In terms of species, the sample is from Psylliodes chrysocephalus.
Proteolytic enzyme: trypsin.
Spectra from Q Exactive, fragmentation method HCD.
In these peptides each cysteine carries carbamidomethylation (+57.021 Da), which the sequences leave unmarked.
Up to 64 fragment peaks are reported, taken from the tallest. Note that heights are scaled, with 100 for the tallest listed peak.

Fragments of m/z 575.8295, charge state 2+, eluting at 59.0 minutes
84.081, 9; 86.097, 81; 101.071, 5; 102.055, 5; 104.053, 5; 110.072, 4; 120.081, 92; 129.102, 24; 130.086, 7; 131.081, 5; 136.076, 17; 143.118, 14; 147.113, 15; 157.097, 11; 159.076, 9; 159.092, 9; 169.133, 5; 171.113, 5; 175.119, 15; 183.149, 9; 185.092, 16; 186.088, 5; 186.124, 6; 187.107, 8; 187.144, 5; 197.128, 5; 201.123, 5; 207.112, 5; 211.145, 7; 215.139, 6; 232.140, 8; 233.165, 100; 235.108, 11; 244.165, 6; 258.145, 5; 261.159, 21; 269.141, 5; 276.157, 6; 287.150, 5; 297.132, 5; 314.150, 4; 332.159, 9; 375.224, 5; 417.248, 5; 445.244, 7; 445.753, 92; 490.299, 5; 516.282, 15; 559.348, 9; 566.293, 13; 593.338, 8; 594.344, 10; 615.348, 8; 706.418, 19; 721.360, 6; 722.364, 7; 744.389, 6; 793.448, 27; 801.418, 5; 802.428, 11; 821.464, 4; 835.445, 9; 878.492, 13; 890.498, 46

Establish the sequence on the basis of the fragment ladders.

Precursor m/z = 575.8295, charge = 2+, neutral mass = 1149.644 Da.

y series (read from the C-terminus; start 19.018, water plus a proton):
y1 147.113: +128.095 = K
y2 276.157: +129.044 = E
y3 375.224: +99.067 = V
y5 559.348: +184.124 = a gap that fits A + L/I (order open)
y6 706.418: +147.070 = F
y7 793.448: +87.030 = S
y8 890.498: +97.050 = P
What is left from the last y ion to MH+: 260.15 = a gap that fits F + L/I (order open)

b ladder, starting at 1.007 for a proton, read from the N-terminus:
b2 261.159: +260.152 = a gap that fits F + L/I (order open)
b4 445.244: +184.085 = a gap that fits P + S (order open)

Combined: [260.152 Da]PSF[184.124 Da]VEK. These steps give only the mass of each gap.

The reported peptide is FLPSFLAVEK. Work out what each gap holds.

FL accounts for the 260.152 gap (calc. 260.152).
LA accounts for the 184.124 gap (calc. 184.121).
Its calculated mass is 1149.643 Da, and the precursor gives 1149.644.

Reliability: near certain
Annotated peaks: 147.113 y1, 276.157 y2, 375.224 y3, 559.348 y5, 706.418 y6, 793.448 y7, 890.498 y8, 445.753 y8++, 261.159 b2, 445.244 b4, 129.102 y1-H2O, 130.086 y1-NH3, 258.145 y2-H2O, 233.165 a2, 417.248 a4, 143.118 internal AV-CO, 157.097 internal PS-CO, 171.113 internal AV, 183.149 internal LP-CO, 185.092 internal PS, 207.112 internal SF-CO, 211.145 internal LP, 235.108 internal SF, 314.150 internal PSF-H2O, 332.159 internal PSF, 516.282 internal PSFLA, 615.348 internal PSFLAV, 84.081 Imm-K-NH3, 86.097 Imm-L/I, 102.055 Imm-E, 120.081 Imm-F